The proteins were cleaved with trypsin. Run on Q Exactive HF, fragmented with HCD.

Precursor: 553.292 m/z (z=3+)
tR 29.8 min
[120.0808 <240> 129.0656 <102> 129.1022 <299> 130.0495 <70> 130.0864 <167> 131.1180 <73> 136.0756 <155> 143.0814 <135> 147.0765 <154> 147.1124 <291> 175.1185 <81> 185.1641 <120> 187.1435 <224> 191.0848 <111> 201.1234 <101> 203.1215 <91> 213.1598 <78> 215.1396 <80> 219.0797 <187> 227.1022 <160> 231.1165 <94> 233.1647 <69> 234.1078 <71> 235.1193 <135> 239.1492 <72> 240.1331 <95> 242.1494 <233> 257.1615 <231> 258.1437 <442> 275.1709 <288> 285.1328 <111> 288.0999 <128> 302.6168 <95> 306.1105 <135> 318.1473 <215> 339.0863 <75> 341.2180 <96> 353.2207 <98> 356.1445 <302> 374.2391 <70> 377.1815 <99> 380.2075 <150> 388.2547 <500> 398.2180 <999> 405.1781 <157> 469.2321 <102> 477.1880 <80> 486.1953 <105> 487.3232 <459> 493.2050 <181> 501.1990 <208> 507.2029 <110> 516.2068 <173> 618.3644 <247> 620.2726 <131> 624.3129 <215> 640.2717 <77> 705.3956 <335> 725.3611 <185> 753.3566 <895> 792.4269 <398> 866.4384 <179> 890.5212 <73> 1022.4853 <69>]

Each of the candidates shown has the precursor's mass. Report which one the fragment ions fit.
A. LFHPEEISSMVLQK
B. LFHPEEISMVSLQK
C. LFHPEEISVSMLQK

The answer is A.

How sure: 99%
Explained peaks: 120.0808 -> imm F, 129.1022 -> y1-H2O, 130.0864 -> y1-NH3, 147.1124 -> y1, 185.1641 -> int(VL-CO), 191.0848 -> int(SM-CO), 201.1234 -> int(IS), 203.1215 -> int(MV-CO), 213.1598 -> int(VL), 219.0797 -> int(SM), 227.1022 -> int(PE), 231.1165 -> int(MV), 233.1647 -> a2, 235.1193 -> int(HP), 242.1494 -> int(LQ), 257.1615 -> y2-H2O, 258.1437 -> y2-NH3, 275.1709 -> y2, 285.1328 -> int(FH), 288.0999 -> int(SSM-H2O), 306.1105 -> int(SSM), 318.1473 -> int(SMV), 341.2180 -> int(VLQ), 356.1445 -> int(PEE), 377.1815 -> b6++, 380.2075 -> b3-H2O, 388.2547 -> y3, 398.2180 -> b3, 405.1781 -> int(SSMV), 469.2321 -> int(PEEI), 487.3232 -> y4, 493.2050 -> int(HPEE), 618.3644 -> y5, 624.3129 -> b5, 705.3956 -> y6, 725.3611 -> a6, 753.3566 -> b6, 792.4269 -> y7, 866.4384 -> b7, 1022.4853 -> b9-H2O